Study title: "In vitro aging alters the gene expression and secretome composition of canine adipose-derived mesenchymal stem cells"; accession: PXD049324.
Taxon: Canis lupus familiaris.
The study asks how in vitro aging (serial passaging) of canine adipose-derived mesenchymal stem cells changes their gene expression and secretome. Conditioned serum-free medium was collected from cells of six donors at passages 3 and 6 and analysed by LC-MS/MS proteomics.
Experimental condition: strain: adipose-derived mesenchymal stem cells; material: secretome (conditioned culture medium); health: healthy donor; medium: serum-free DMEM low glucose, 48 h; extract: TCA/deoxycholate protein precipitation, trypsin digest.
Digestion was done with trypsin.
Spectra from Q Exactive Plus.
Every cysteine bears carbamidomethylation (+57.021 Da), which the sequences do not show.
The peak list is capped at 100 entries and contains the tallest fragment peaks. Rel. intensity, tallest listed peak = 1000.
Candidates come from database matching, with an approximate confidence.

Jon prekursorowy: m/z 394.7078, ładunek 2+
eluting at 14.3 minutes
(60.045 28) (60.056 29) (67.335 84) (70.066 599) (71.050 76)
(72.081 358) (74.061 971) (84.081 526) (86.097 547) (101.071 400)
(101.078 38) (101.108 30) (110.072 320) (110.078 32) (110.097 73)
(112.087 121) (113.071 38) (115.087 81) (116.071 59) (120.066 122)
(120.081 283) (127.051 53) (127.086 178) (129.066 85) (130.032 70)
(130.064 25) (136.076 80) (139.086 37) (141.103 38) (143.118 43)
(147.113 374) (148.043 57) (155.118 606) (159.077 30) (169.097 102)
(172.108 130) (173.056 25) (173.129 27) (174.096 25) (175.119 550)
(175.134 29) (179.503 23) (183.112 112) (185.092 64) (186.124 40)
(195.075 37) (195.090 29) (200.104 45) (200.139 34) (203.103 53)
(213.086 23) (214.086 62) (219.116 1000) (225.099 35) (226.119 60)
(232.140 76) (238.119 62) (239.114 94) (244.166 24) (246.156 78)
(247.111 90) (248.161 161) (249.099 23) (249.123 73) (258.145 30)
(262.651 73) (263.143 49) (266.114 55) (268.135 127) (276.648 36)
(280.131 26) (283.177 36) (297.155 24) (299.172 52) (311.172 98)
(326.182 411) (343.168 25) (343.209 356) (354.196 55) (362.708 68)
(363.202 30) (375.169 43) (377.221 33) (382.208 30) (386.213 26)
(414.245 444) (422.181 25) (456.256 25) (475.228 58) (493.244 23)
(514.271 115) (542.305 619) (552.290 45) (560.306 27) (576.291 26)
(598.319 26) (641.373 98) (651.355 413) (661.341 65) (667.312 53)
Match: M(ox)VQAPAR
Confidence: almost certain, 99%
Other possibilities: none close
PTMs: oxidation on M1
Elemental formula: C32H57N11O10S
Monoisotopic mass: 787.4011 Da
Precursor mass error: -0.0 ppm
Backbone bonds with an ion: 6 of 6
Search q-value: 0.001
Protein match: Progranulin (GRN, A0A8C0M712)
Location: 405-411
Observed mass: 787.401 Da
Termini: one end was not made by the enzyme
Annotated peaks:
- 70.066: imm(P)
- 72.081: imm(V)
- 101.071: imm(Q)
- 112.087: imm(R-NH3)
- 175.119: y1
- 183.112: b2-CH4SO
- 219.116: a2
- 246.156: y2
- 247.111: b2
- 263.143: y5-NH3++
- 297.155: int(QAP)
- 299.172: int(VQA)
- 311.172: b3-CH4SO
- 326.182: y3-NH3
- 343.209: y3
- 362.708: parent-CH4SO++
- 375.169: b3
- 382.208: b4-CH4SO
- 414.245: y4
- 542.305: y5
- 641.373: y6